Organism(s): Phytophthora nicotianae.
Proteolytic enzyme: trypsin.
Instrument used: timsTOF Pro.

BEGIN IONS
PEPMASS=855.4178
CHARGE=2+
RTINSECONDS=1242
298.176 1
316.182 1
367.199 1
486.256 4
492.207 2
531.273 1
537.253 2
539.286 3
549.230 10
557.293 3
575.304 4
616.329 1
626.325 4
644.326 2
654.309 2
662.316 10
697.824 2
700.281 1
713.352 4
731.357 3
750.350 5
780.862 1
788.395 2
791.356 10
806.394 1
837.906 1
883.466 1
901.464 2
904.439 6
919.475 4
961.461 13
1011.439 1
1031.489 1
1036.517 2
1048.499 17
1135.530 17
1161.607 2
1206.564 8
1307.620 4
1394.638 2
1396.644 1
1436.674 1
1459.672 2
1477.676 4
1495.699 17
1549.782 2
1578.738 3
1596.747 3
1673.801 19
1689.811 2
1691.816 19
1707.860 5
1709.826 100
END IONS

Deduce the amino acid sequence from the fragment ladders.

The precursor sits at m/z 855.4178 with charge 2+, so the neutral mass is 1708.821 Da.

Take water plus a proton (19.018) as the start and read the y series from the C-terminus:
y? 492.207: +473.189 = a stretch that the mass alone does not identify
y? 549.230: +57.023 = G
y? 662.316: +113.086 = L/I
y? 791.356: +129.040 = a mass that would fit E
y? 904.439: +113.083 = L/I
y? 961.461: +57.022 = G
y? 1135.530: +174.069 = a mass that would fit S + S
y? 1206.564: +71.034 = A
y? 1307.620: +101.056 = T
y? 1394.638: +87.018 = S
y? 1495.699: +101.061 = T
y? 1596.747: +101.048 = T
What remains between the final y ion and the whole peptide (MH+)? 113.08 = L/I

b fragments, read from the N-terminus, starting with one proton (1.007):
b? 316.182: +315.175 = a stretch that the mass alone does not identify
b? 575.304: +259.122 = a gap that could be K + M
b? 806.394: +231.090 = a stretch that the mass alone does not identify
b? 919.475: +113.081 = L/I
b? 1161.607: +242.132 = a gap that could be E + L/I, or K + N

So far the sequence reads LTTSTA[gap 174.069]GL[gap 129.040]LG[gap 473.189], with masses in place of the unread parts. L = Leu or Ile.

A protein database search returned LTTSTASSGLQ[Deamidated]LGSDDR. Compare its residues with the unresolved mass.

SS weighs 174.064, for the gap of 174.069.
Q[Deamidated] weighs 129.043, for the gap of 129.040.
SDDR weighs 473.187, for the gap of 473.189.
Calculated mass 1708.812 Da; observed 1708.821 Da.

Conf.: 99%
Ions assigned: 298.176: b3-18; 316.182: b3; 486.256: b5-18; 492.207: y4; 549.230: y5; 557.293: b6-18; 575.304: b6; 644.326: b7-18; 654.309: y13(2+); 662.316: y6; 697.824: y14(2+); 731.357: b8-18; 791.356: y7; 806.394: b9; 901.464: b10-18; 904.439: y8; 919.475: b10; 961.461: y9; 1031.489: b11-17; 1135.530: y11; 1161.607: b12; 1206.564: y12; 1307.620: y13; 1394.638: y14; 1477.676: y15-18; 1495.699: y15; 1578.738: y16-18; 1596.747: y16; 1709.826: parent